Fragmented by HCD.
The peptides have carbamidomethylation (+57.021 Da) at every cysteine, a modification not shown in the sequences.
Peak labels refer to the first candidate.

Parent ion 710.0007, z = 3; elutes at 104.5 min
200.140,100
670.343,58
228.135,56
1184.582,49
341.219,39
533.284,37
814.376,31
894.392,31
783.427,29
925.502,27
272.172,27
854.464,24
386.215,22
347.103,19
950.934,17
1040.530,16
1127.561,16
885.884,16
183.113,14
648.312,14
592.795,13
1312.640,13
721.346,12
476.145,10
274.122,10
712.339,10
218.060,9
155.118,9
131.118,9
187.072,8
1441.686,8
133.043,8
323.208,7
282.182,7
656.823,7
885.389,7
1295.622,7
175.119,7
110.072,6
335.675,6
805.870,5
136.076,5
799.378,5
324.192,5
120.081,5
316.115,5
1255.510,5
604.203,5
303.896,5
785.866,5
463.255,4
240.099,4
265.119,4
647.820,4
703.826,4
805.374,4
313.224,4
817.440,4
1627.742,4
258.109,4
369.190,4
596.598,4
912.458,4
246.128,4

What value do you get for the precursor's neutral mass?
Neutral mass: 2126.980 Da; formula: (m/z − 1.00728) × 3.

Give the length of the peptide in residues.
The peptide is 19 residues long.

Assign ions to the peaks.
- 175.12: y1
- 272.17: y2
- 386.22: y3
- 533.28: y4
- 670.34: y5
- 335.68: y5^2
- 783.43: y6
- 854.46: y7
- 925.50: y8
- 463.26: y8^2
- 1040.53: y9
- 1127.56: y10
- 1184.58: y11
- 592.80: y11^2
- 1312.64: y12
- 656.82: y12^2
- 1441.69: y13
- 721.35: y13^2
- 785.87: y14^2
- 1627.74: y15
- 814.38: y15^2
- 894.39: y16^2
- 596.60: y16^3
- 950.93: y17^2
- 228.14: b2
- 341.22: b3
- 369.19: y3-17
- 1295.62: y12-17
- 647.82: y12-18^2
- 648.31: y12-17^2
- 712.34: y13-18^2
- 805.37: y15-18^2
- 805.87: y15-17^2
- 885.39: y16-18^2
- 885.88: y16-17^2
- 323.21: b3-18
- 324.19: b3-17
- 200.14: a2
- 313.22: a3
- 187.07: internal GE
- 218.06: internal CG
- 240.10: internal EQ-18
- 246.13: internal LC-28
- 258.11: internal EQ
- 274.12: internal LC
- 316.12: internal GEE
- 347.10: internal CGE
- 476.15: internal CGEE
- 110.07: H immonium
- 120.08: F immonium
- 133.04: C(cam) immonium

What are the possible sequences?
NLLCGEEQGSDAALHFNPR (confidence 99%)